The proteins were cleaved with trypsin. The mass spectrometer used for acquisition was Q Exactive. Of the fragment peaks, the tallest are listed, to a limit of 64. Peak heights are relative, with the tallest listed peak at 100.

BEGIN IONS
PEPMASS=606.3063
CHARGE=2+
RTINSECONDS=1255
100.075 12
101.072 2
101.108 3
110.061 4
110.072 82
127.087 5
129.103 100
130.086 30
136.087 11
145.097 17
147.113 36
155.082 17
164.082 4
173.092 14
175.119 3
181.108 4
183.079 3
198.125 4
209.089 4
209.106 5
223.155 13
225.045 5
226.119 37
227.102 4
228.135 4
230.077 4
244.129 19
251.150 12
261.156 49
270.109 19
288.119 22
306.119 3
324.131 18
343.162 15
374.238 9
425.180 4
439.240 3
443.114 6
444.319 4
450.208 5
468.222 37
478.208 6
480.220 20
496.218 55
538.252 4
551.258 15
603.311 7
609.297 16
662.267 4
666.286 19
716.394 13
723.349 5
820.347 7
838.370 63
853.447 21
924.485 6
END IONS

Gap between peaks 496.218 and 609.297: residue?
The distance between the peaks is 113.079, which fits the residue mass of leucine or isoleucine (L/I), 113.084.

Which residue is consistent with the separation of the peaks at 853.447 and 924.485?
The spacing comes out at 71.038. That corresponds to alanine (A), residue mass 71.037.

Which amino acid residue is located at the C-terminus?
K = lysine.

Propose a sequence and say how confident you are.
ATDAHINDINK, probability 99%

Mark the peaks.
imm K 101.108, imm H 110.072, y1-H2O 129.103, y1-NH3 130.086, a2 145.097, y1 147.113, b2-H2O 155.082, b2 173.092, int HI-CO 223.155, int IN 228.135, int ND 230.077, y2-NH3 244.129, int HI 251.150, y2 261.156, b3-H2O 270.109, b3 288.119, int DAH 324.131, int IND 343.162, y3 374.238, int TDAH 425.180, a5 468.222, b5-H2O 478.208, int HIND 480.220, b5 496.218, y5 603.311, b6 609.297, y6 716.394, b7 723.349, b8 838.370, y7 853.447, y8 924.485

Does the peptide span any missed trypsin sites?
No missed cleavages.